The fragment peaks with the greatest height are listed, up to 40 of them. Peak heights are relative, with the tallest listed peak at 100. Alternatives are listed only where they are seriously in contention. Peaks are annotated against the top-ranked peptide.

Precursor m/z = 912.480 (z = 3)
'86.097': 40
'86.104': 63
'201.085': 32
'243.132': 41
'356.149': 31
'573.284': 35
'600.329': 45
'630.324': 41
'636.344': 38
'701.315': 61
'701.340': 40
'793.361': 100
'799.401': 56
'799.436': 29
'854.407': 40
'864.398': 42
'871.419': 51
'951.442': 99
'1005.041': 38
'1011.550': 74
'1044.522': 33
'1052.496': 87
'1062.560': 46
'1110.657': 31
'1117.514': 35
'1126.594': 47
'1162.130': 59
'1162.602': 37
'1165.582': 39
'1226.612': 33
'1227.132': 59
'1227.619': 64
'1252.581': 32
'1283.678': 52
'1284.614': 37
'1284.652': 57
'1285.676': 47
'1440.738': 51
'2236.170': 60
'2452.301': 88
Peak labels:
573.28,y4
793.36,y6 +YG
864.40,y7 +A
951.44,y8 +S
1052.50,y9 +T
1165.58,y10 +L
2236.17,y19
1162.13,y20++ +S
2452.30,y21 +E
1226.61,y21++
1110.66,b10
86.10,Imm-L/I
Ranked matches:
1. GIIESLDLLRPIYSLTSAYGH[Carbamidomethyl]FGR - 0.35
2. anything else - 0.65

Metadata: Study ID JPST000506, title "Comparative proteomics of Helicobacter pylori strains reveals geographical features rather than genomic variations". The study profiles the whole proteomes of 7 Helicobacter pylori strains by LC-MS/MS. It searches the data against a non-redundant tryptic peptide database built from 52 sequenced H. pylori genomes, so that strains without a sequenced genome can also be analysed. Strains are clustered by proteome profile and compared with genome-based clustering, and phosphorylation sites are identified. Sample details: organism: Helicobacter pylori. The protease used was trypsin.